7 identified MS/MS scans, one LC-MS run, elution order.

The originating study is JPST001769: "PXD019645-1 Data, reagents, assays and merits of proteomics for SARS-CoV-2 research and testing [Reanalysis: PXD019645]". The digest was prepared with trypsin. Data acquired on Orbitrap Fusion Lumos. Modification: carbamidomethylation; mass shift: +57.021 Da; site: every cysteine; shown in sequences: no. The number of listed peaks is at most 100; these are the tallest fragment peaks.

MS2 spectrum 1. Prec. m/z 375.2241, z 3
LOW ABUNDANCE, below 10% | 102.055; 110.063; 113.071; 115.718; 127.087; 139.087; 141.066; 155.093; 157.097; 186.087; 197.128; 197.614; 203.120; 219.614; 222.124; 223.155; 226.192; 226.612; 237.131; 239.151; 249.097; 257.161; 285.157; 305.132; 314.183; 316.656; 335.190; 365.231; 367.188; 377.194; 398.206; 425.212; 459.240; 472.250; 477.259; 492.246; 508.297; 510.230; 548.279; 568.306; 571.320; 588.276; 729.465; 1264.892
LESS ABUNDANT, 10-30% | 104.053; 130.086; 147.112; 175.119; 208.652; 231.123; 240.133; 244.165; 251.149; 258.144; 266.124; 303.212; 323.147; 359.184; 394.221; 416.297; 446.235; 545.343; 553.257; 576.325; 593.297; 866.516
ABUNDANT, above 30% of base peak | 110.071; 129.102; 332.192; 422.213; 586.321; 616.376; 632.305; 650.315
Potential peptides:
1) EKHLAEIKR, 99%
Mods: none
Precursor mass error: -0.4 ppm
Peak annotations:
110.07: imm(H)
616.38: y5
175.12: y1
303.21: y2
866.52: y7
416.30: y3
545.34: y4
240.13: b2-H2O
208.65: y3^2
258.14: b2
377.19: b3-H2O
729.47: y6
365.23: y6^2
102.06: a1
508.30: b4

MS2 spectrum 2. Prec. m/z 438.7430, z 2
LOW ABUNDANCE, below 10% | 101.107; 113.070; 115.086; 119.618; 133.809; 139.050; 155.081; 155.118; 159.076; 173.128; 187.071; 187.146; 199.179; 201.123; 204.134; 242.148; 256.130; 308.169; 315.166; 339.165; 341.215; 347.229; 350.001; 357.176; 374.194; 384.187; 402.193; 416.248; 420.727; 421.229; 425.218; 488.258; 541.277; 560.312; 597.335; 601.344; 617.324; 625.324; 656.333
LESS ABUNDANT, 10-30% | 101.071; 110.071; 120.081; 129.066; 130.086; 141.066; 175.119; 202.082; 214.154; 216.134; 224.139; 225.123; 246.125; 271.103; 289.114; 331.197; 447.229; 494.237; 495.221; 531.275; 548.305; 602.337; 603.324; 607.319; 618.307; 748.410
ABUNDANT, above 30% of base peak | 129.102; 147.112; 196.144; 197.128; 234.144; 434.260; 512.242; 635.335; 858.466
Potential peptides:
1) QLSNSISK, 99%
Mods: none
Precursor mass error: +0.2 ppm
Peak annotations:
234.14: y2
635.34: y6
129.10: y1-H2O
512.24: b5-H2O
147.11: y1
434.26: y4
130.09: y1-NH3
214.15: a2
548.31: y5
289.11: internal SNS
224.14: b2-H2O
216.13: y2-H2O
202.08: internal SN
618.31: y6-NH3
271.10: internal SNS-H2O
225.12: b2-NH3
531.28: y5-NH3
748.41: y7
101.07: a1
347.23: y3
173.13: internal LS-CO
201.12: internal LS
617.32: y6-H2O
625.32: b6-H2O
242.15: b2
425.22: b4-H2O
315.17: internal LSN
416.25: y4-H2O
101.11: imm(K)

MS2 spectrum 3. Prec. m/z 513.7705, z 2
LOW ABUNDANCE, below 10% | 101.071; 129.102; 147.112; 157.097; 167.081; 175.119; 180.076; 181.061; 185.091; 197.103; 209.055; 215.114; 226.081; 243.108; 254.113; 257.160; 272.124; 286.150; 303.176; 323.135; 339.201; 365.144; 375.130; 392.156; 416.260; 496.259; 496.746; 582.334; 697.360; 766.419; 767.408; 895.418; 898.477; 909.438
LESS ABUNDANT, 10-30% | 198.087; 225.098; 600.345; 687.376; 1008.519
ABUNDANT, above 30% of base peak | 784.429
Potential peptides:
1) QNPSSPLQR, 99%
Mods: none
Precursor mass error: +1.0 ppm
Peak annotations:
784.43: y7
687.38: y6
600.35: y5
225.10: b2-H2O
226.08: b2-NH3
243.11: b2
175.12: y1
582.33: y5-H2O
101.07: a1
766.42: y7-H2O
767.41: y7-NH3
185.09: internal PS
157.10: internal PS-CO
254.11: internal PSS-H2O
323.14: b3-NH3
303.18: y2
898.48: y8
257.16: y4^2
215.11: a2
167.08: internal PS-H2O
286.15: y2-NH3
416.26: y3
272.12: internal PSS
339.20: internal PLQ

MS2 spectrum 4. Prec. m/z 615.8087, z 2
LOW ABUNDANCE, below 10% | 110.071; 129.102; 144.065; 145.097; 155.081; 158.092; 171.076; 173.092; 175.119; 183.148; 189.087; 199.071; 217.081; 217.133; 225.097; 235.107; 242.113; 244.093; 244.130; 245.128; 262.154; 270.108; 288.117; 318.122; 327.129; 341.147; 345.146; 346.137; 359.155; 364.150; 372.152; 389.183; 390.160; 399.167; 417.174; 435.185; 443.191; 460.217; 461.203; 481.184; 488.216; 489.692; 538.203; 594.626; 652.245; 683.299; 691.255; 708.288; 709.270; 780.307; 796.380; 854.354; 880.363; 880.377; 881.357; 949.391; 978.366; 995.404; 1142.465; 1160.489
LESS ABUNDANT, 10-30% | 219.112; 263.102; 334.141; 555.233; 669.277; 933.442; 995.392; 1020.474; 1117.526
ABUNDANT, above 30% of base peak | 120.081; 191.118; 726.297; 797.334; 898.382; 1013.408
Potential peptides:
1) LPSHLSEYER, 90%
Mods: none
Precursor mass error: -1.0 ppm
Peak annotations:
1117.53: y9
1020.47: y8
933.44: y7
175.12: y1
683.30: y5
796.38: y6
110.07: imm(H)
158.09: y1-NH3
183.15: a2

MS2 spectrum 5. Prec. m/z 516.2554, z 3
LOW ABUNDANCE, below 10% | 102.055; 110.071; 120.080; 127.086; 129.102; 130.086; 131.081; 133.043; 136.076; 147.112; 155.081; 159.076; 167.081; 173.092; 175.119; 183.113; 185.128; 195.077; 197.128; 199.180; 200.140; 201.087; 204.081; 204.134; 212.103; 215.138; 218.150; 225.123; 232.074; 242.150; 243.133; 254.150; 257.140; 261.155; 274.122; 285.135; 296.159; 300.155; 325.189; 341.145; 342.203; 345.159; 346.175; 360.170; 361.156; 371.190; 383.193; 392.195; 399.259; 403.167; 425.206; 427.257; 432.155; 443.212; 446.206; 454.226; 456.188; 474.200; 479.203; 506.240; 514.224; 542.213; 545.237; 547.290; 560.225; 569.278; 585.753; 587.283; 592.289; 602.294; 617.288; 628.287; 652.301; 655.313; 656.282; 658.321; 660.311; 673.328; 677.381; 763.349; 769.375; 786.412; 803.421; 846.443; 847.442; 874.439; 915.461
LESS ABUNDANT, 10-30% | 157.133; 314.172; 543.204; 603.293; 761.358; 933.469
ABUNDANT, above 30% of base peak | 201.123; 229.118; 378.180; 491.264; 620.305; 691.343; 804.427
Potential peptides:
1) QM[Oxidation]FHIITGPNMGGK, 90%
Mods: oxidation on M2
Precursor mass error: +0.8 ppm
Peak annotations:
761.36: y8
603.29: y6
543.20: b4-NH3
660.31: y7
542.21: b4-H2O
656.28: b5-NH3
110.07: imm(H)
147.11: y1
560.23: b4
129.10: y1-H2O
392.20: y4
261.16: y3
506.24: y5
130.09: y1-NH3
204.13: y2
212.10: b2-CH4SO
120.08: imm(F)
769.38: b6-NH3
874.44: y9
569.28: b10-H2O^2
131.08: y3^2

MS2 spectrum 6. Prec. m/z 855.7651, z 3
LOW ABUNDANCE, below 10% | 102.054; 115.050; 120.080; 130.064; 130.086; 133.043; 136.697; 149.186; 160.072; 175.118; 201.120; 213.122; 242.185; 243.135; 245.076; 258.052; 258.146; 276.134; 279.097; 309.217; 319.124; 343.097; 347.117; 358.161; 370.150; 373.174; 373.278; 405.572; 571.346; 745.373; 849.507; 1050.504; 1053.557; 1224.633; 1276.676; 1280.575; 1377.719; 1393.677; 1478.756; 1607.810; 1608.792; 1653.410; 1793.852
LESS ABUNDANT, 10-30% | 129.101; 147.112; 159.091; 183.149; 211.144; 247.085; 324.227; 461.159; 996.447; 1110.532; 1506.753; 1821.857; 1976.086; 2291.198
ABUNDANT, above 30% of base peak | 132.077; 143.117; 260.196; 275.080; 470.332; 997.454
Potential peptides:
1) NCWETEASFRPTFENLIPILK, 90%
Mods: only the fixed ones
Precursor mass error: +0.0 ppm
Peak annotations:
470.33: y4
275.08: b2
260.20: y2
211.14: internal IP
159.09: imm(W)
1976.09: y17
324.23: internal LIP
2291.20: y19
247.09: a2
183.15: internal IP-CO
461.16: b3
129.10: y1-H2O
147.11: y1
120.08: imm(F)
319.12: internal CW-CO
133.04: imm(C(cam))
242.19: y2-H2O
373.28: y3
130.09: y1-NH3
258.05: b2-NH3
347.12: internal CW
102.05: imm(E)

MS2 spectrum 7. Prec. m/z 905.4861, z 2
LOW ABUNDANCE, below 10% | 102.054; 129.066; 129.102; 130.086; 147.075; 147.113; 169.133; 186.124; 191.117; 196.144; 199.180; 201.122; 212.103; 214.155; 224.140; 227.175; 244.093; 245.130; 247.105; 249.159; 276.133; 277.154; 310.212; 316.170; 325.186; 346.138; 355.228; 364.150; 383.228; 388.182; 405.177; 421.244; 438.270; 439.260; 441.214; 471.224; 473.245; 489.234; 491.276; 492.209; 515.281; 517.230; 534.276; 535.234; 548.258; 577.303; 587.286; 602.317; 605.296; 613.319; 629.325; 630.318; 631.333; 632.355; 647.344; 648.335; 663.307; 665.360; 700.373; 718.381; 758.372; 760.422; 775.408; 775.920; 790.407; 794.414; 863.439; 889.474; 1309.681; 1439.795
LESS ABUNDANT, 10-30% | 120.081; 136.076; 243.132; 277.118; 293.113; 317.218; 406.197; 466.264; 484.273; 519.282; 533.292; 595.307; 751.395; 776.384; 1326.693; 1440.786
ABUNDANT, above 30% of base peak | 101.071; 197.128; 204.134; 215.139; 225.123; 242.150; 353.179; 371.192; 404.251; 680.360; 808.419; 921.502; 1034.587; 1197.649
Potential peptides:
1) ELQLEYLLGAFESLGK, 99%
Mods: none
Precursor mass error: +0.9 ppm
Peak annotations:
353.18: b3-H2O
808.42: y8
371.19: b3
921.50: y9
404.25: y4
1197.65: y11
101.07: imm(Q)
1034.59: y10
680.36: y6
215.14: a2
204.13: y2
225.12: b2-H2O
242.15: internal LQ
243.13: b2
406.20: internal LEY
1326.69: y12
466.26: b4-H2O
751.40: y7
533.29: y5
595.31: b5-H2O
317.22: y3
484.27: b4
120.08: imm(F)
277.12: internal FE
136.08: imm(Y)
776.38: b6
293.11: internal EY
519.28: internal LEYL
214.16: internal LQ-CO
364.15: internal FES
613.32: b5
129.10: y1-H2O
129.07: internal GA
147.11: y1
758.37: b6-H2O
277.15: internal YL
186.12: y2-H2O
346.14: internal FES-H2O
276.13: internal GAF
515.28: y5-H2O
249.16: internal YL-CO
102.05: a1
405.18: internal GAFE
790.41: y8-H2O
227.18: internal LL
130.09: y1-NH3
201.12: internal SL
775.41: y14-H2O^2
199.18: internal LL-CO